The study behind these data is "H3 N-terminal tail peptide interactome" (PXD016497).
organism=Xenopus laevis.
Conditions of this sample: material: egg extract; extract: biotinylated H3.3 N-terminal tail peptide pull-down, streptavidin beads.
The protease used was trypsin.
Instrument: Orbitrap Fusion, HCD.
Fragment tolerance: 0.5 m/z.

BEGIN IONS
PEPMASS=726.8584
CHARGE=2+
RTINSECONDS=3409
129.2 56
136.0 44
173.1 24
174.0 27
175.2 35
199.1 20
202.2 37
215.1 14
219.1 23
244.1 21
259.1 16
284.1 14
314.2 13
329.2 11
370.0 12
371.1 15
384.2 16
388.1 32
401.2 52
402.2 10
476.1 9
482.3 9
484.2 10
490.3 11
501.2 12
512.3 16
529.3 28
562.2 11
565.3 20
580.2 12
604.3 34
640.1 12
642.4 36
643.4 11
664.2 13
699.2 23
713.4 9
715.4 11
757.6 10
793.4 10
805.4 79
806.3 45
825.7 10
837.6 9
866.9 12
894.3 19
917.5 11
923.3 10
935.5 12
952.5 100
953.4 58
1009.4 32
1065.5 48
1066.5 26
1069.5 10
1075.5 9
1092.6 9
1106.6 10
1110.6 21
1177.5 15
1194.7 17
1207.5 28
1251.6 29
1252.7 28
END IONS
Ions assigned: 136.0 -> Imm-Y, 174.0 -> a2, 175.2 -> y1, 202.2 -> b2, 259.1 -> b3, 370.0 -> b4-H2O, 371.1 -> b4-NH3, 384.2 -> y3-NH3, 388.1 -> b4, 401.2 -> y3, 402.2 -> y3+i, 484.2 -> b5-NH3, 501.2 -> b5, 529.3 -> y4, 642.4 -> y5, 643.4 -> y5+i, 793.4 -> b7-H2O, 805.4 -> y6, 806.3 -> y6+i, 935.5 -> y7-NH3, 952.5 -> y7, 953.4 -> y7+i, 1065.5 -> y8, 1066.5 -> y8+i, 1194.7 -> y9, 1251.6 -> y10, 1252.7 -> y10+i
Ranked matches:
#1 NSGELFYLQPER (99%)
Modified residues: none
Molecular formula: C65H97N17O21
Theoretical neutral mass: 1451.7045 Da
Error: -1.5 ppm
Share of listed intensity explained: 58%
Backbone bonds with an ion: 9 of 11
Protein: Zinc finger MYM-type protein 3 (zmym3.L, A0A1L8F6Y9)
Location: 1248-1259
Organism: Xenopus laevis
Neutral mass: 1451.702 Da
Stretches of unproven order: N1-S2, P10-E11